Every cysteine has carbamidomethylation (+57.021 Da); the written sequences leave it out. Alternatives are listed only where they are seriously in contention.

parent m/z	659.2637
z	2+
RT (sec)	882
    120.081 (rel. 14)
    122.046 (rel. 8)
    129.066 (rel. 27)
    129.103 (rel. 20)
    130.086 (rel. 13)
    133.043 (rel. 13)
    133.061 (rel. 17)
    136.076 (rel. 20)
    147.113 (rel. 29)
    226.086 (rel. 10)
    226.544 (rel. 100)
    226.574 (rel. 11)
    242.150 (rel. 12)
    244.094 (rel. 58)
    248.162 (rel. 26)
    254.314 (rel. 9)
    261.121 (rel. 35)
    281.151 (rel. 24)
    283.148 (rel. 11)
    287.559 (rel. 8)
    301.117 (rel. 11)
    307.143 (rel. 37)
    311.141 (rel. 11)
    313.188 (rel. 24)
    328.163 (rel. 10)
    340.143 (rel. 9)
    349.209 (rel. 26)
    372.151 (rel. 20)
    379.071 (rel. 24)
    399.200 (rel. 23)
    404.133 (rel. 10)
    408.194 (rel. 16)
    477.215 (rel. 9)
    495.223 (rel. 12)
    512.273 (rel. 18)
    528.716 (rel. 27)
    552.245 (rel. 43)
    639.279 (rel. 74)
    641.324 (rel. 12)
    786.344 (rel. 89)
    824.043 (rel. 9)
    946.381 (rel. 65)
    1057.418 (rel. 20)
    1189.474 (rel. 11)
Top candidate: AGDQCFSGSTCK
P(correct): 99%
Modified residues: only the fixed ones | Formula: C51H80N16O21S2 | Precursor mass error: +0.2 ppm | Matched intensity: 59% | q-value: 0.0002 | Measured neutral mass: 1316.513 Da
Annotation: 786.344 y7+, 639.279 y6+, 946.381 y8+, 244.094 b3+, 552.245 y5+, 307.143 y2+, 147.113 y1+, 528.716 y9-H2O++, 129.066 b2+, 372.151 b4+, 129.103 y1-H2O+, 1057.418 y9-NH3+, 408.194 y3+, 120.081 imm(F), 130.086 y1-NH3+, 133.043 imm(C(cam)), 495.223 y4+, 301.117 internal-GDQ, 1189.474 y10+, 311.141 y6-H2O++, 226.086 b3-H2O+, 477.215 y4-H2O+

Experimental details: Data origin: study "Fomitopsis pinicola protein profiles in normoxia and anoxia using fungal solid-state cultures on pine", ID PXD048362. organism=Fomitopsis pinicola. Protease used: trypsin. Measurements were performed with Orbitrap Exploris 480 as the instrument.